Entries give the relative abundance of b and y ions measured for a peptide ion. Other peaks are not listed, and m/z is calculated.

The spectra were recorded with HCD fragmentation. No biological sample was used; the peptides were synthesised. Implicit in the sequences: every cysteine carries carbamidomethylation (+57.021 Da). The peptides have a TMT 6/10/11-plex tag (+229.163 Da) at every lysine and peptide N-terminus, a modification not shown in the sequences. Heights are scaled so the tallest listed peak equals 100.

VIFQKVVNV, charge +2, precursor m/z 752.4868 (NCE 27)
232.129 3 y2
329.239 28 b1
331.198 2 y3
442.323 20 b2
537.857 14 b5++
587.392 47 b6++
589.391 7 b3
636.926 100 b7++
693.947 54 b8++
717.450 5 b4
787.524 6 y5
915.582 7 y6
1062.651 11 y7
1074.708 1 b5
1175.735 17 y8

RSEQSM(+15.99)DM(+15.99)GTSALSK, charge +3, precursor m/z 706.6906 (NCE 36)
237.155 1 b2++
288.700 2 y3++
301.677 8 b3++
365.706 6 b4++
376.276 30 y1
386.271 4 b1
409.222 6 b5++
463.308 100 y2
473.303 1 b2
482.740 4 b6++
540.253 57 b7++
576.392 67 y3
602.346 6 b3
613.771 5 b8++
642.281 5 b9++
647.429 45 y4
651.318 2 y10++
692.805 7 b10++
694.834 2 y11++
730.405 5 b4
734.461 67 y5
736.321 7 b11++
771.840 6 b12++
817.437 6 b5
828.382 3 b13++
835.509 14 y6
892.530 28 y7
964.472 2 b6
1039.566 8 y8
1079.499 5 b7
1154.592 2 y9

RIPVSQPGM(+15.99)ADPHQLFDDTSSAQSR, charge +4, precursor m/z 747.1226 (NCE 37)
175.119 10 y1
262.151 3 y2
348.242 2 b4++
386.271 9 b1
390.210 2 y3
391.758 3 b5++
455.787 26 b6++
461.247 3 y4
499.355 5 b2
504.314 5 b7++
532.824 21 b8++
544.622 5 b13+++
548.279 7 y5
587.309 5 b14+++
606.342 12 b9++
635.311 12 y6
641.861 5 b10++
695.477 5 b4
699.374 100 b11++
736.358 36 y7
746.345 16 y13++
747.900 12 b12++
782.509 7 b5
794.871 16 y14++
816.430 3 b13++
851.385 29 y8
852.385 10 y15++
910.567 24 b6
966.412 28 y9
1064.641 2 b8
1113.481 45 y10
1226.565 38 y11
1354.623 19 y12

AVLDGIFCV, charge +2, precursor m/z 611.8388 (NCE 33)
118.086 1 y1
278.117 61 y2
301.207 4 b1
400.276 8 b2
425.185 10 y3
513.360 8 b3
628.387 20 b4
685.408 62 b5
798.492 100 b6
945.561 44 b7
1105.591 1 b8